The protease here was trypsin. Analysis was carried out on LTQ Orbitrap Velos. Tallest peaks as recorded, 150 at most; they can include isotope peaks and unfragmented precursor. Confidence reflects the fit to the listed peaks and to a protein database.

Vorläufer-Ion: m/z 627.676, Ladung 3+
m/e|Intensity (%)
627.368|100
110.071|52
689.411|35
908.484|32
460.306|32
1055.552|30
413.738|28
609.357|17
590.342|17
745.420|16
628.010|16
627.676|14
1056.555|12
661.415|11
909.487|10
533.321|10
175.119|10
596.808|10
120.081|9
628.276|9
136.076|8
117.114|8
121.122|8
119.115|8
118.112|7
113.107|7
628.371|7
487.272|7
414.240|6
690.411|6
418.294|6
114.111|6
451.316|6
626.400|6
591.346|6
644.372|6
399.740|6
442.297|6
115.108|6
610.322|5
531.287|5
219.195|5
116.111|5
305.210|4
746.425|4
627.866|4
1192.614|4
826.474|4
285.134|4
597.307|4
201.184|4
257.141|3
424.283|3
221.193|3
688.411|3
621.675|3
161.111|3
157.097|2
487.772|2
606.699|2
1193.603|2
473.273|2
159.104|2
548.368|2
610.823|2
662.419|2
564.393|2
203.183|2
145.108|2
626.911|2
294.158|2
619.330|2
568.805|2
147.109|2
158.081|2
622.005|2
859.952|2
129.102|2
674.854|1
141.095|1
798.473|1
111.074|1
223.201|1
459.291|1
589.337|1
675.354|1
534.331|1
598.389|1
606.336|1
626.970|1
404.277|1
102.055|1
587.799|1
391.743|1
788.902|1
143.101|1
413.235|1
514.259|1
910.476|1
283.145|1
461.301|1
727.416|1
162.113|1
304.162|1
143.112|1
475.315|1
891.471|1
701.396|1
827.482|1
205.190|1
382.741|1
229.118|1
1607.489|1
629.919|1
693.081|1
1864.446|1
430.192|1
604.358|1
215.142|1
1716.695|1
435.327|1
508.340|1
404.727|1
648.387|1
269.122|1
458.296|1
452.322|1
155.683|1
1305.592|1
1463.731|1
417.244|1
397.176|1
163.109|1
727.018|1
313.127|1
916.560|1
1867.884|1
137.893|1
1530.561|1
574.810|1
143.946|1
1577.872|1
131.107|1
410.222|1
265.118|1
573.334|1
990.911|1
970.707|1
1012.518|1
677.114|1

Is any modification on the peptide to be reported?
Yes, as follows: an iTRAQ 8-plex tag on the N-terminus.

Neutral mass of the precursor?
It is 1880.006 Da, since (m/z − 1.00728) × 3 gives that value.

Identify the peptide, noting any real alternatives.
#1 (itraq8)-IDGVHFYTLNLER: near certain

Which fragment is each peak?
immonium E at 102.055, immonium H at 110.071, immonium H M+1 at 111.074, tag reporter at 113.107, tag reporter at 114.111, tag reporter at 115.108, tag reporter at 116.111, tag reporter at 117.114, tag reporter at 118.112, tag reporter at 119.115, tag reporter at 121.122, GV-CO internal at 129.102, immonium Y at 136.076, GV internal at 157.097, y1 at 175.119, y4-H2O 2+ at 257.141, YT internal at 265.118, HF internal at 285.134, GVH internal at 294.158, y2 at 304.162, intact tag at 305.210, b5-H2O 2+ at 404.727, b5 2+ at 413.738, b5 2+ M+1 at 414.240, y3 at 417.244, b1 at 418.294, b6 2+ at 487.272, b6 2+ M+1 at 487.772, y4-NH3 at 514.259, y4 at 531.287, b2 at 533.321, b7 2+ at 568.805, y9-H2O 2+ at 587.799, b3 at 590.342, b3 M+1 at 591.346, y9 2+ at 596.808, y9 2+ M+1 at 597.307, b8-H2O 2+ at 610.322, b8-H2O 2+ M+1 at 610.823, b8 2+ at 619.330, precursor-H2O 3+ at 621.675, precursor-H2O 3+ M+1 at 622.005, precursor 3+ at 627.676, precursor 3+ M+1 at 628.010, y5 at 644.372, a4 at 661.415, a4 M+1 at 662.419, y11 2+ at 674.854, y11 2+ M+1 at 675.354, b4 at 689.411, b4 M+1 at 690.411, y6-H2O at 727.416, y6 at 745.420, y6 M+1 at 746.425, a5 at 798.473, b5 at 826.474, b5 M+1 at 827.482, y7 at 908.484, y7 M+1 at 909.487, y8 at 1055.552, y8 M+1 at 1056.555, y9 at 1192.614, y12 at 1463.731, b11 at 1577.872

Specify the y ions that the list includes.
y1, y2, y3, y4, y5, y6, y7, y8, y9, y11 and y12.